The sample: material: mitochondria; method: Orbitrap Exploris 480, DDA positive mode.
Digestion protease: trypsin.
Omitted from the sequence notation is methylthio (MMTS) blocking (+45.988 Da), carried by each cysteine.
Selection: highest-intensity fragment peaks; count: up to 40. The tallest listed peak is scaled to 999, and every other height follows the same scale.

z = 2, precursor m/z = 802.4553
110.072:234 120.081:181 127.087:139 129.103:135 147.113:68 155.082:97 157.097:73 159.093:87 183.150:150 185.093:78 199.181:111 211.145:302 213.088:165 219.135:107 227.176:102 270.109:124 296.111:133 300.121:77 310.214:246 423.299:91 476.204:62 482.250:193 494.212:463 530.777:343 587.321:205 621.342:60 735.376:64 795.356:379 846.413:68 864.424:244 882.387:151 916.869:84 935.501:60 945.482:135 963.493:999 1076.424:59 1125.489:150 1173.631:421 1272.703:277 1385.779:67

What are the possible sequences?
{"ELIHQNEVPLVLLS": 0.99}

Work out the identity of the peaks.
110.072	imm(H)
183.150	int. PL-CO
199.181	int. LI-CO
211.145	int. PL
219.135	y2
227.176	int. LI
310.214	int. VPL
423.299	int. PLVL
482.250	b8²⁺
530.777	b9²⁺
587.321	b10²⁺
621.342	b5
735.376	b6
846.413	b7-H2O
864.424	b7
935.501	a8
945.482	b8-H2O
963.493	b8
1173.631	b10
1272.703	b11
1385.779	b12

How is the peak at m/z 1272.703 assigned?
The ion b11 gives the peak at m/z 1272.703; it corresponds to the first 11 residues (ELIHQNEVPLV), charge 1+.

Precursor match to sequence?
Compared with the calculated m/z (802.4563), the error amounts to -1.3 ppm.